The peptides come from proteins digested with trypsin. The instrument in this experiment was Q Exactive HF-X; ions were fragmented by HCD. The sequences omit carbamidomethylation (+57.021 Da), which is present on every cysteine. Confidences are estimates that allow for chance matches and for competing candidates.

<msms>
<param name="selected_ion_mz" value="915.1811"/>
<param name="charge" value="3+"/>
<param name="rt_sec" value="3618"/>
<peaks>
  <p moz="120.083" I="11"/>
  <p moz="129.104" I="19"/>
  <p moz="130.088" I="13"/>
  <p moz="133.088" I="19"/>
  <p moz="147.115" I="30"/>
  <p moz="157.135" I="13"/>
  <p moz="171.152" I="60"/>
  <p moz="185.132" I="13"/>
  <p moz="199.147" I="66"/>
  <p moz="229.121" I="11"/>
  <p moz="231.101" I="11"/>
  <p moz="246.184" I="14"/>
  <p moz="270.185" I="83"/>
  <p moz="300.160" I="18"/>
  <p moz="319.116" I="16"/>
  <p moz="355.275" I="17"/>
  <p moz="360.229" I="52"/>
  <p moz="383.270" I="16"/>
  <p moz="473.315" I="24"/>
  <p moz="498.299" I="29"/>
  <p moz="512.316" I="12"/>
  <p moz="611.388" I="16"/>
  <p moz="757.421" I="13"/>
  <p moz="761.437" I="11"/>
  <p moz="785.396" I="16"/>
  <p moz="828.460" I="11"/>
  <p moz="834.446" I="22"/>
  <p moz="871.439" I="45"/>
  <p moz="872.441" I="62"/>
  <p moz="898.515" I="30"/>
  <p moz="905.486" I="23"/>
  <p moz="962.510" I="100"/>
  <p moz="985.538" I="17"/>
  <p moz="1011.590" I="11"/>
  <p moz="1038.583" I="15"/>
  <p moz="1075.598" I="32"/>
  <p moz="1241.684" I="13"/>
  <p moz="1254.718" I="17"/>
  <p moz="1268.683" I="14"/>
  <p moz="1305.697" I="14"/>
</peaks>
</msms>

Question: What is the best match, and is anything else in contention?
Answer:
- VVAIDISDEKLALATELGADM[Oxidation]VINVK (very high)

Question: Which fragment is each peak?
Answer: {"129.104": "y1-H2O", "130.088": "y1-NH3", "147.115": "y1", "157.135": "internal-AI-CO", "171.152": "a2", "185.132": "internal-AI", "199.147": "b2", "229.121": "internal-ID", "231.101": "internal-TE", "246.184": "y2", "270.185": "b3", "300.160": "internal-AID", "355.275": "a4", "360.229": "y3", "383.270": "b4", "473.315": "y4", "498.299": "b5", "611.388": "b6", "761.437": "b15-H2O^2", "828.460": "y16-H2O^2", "834.446": "y7", "898.515": "y9-CH4SO", "905.486": "y8", "962.510": "y9", "1011.590": "y10-CH4SO", "1075.598": "y10", "1241.684": "y12-CH4SO", "1254.718": "b12", "1305.697": "y12"}

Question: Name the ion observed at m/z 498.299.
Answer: The peak at m/z 498.299 is the ion b5, which here means the first 5 residues (VVAID), charge 1+.